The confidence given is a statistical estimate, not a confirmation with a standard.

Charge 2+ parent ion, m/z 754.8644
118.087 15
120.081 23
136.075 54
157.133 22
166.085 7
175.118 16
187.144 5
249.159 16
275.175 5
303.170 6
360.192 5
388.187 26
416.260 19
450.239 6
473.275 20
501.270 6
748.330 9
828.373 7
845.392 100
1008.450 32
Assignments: 845.392 is y8+, 136.075 is imm. Y, 1008.450 is y9+, 388.187 is b3+, 473.275 is a4+, 416.260 is y4+, 175.118 is y1+, 748.330 is y7+, 828.373 is y8-NH3+, 501.270 is b4+, 360.192 is a3+
Hits:
  (pyro)-QLYIYPGC(cam)DAGIR 99%
Mods: cyclisation to pyroglutamate on the N-terminus and carbamidomethylation on C8; Elemental formula: C68H101N17O20S; Bonds covered: 6 of 12; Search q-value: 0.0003; Source protein: Neurobeachin (Nbea, Q9EPN1); Protein positions: 2886-2898; Species: Mus musculus; Neutral mass: 1507.714 Da; Stretches of unproven order: Q1-Y3, G7-D9, A10-I12

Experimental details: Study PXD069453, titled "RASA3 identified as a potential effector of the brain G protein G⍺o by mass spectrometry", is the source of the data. Taxonomy: Mus musculus. Sample details: material: whole brain lysate immunoprecipitate; treatment: anti-Gαo IP, GDP; dose: 100 µM nucleotide; extract: gel plug in-gel tryptic digest. Proteins were cut into peptides with trypsin. Analysis was carried out on Q Exactive Plus.